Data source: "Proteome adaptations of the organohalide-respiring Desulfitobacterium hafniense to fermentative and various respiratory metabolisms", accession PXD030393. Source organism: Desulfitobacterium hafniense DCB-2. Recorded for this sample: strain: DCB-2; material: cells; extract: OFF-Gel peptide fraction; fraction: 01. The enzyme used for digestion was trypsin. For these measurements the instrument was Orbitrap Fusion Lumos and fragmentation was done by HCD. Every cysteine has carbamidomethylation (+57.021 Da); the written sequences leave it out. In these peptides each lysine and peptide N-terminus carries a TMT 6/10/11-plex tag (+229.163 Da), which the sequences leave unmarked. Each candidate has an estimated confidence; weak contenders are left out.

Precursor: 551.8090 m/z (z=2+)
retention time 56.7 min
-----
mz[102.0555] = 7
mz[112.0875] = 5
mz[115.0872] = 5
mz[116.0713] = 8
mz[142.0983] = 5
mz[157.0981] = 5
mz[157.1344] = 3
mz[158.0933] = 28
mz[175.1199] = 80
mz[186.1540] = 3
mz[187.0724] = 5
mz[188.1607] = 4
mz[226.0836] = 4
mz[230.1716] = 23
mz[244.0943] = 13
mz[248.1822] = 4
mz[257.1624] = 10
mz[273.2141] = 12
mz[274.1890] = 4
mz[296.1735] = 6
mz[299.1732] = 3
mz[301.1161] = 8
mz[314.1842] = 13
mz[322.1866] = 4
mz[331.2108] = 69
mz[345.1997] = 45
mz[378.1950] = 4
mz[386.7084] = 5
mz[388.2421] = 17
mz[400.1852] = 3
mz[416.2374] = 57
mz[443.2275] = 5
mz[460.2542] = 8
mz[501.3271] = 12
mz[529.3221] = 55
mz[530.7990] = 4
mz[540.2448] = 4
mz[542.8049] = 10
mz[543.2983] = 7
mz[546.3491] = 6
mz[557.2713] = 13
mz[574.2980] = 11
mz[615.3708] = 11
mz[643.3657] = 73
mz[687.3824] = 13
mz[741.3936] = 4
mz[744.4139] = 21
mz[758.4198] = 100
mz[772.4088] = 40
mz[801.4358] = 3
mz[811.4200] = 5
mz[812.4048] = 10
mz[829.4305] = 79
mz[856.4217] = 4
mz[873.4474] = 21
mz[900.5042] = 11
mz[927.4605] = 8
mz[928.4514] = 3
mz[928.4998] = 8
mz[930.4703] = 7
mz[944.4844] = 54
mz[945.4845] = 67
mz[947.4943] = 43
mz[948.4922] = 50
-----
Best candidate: DALNEGVR, 99%
Chemical formula: C43[13C]4H80N13[15N]O16; Calculated monoisotopic mass: 1101.5981 Da; Mass error: +4.8 ppm; Share of listed intensity explained: 73%; Bonds covered: 7 of 7; Species: Desulfitobacterium hafniense; Observed mass: 1101.603 Da; Order taken from the database: none
Fragment assignments: 758.4198 y7, 175.1199 y1, 829.4305 b6, 643.3657 b4, 331.2108 y3, 416.2374 b2, 529.3221 b3, 345.1997 b1, 772.4088 b5, 158.0933 y1-NH3, 230.1716 cleaved tag, 744.4139 a5, 388.2421 a2, 687.3824 y6, 557.2713 y5-NH3, 314.1842 y3-NH3, 244.0943 internal NE, 501.3271 a3, 574.2980 y5, 900.5042 a7, 615.3708 a4, 257.1624 y2-NH3, 542.8049 parent-H2O++, 812.4048 b6-NH3, 301.1161 internal NEG, 460.2542 y4, 928.4998 b7, 102.0555 immonium E, 543.2983 parent-NH3++, 443.2275 y4-NH3, 157.0981 internal GV, 187.0724 internal EG, 811.4200 b6-H2O, 112.0875 immonium R-NH3, 274.1890 y2, 741.3936 y7-NH3, 226.0836 internal NE-H2O, 400.1852 internal NEGV, 299.1732 internal ALN, 801.4358 a6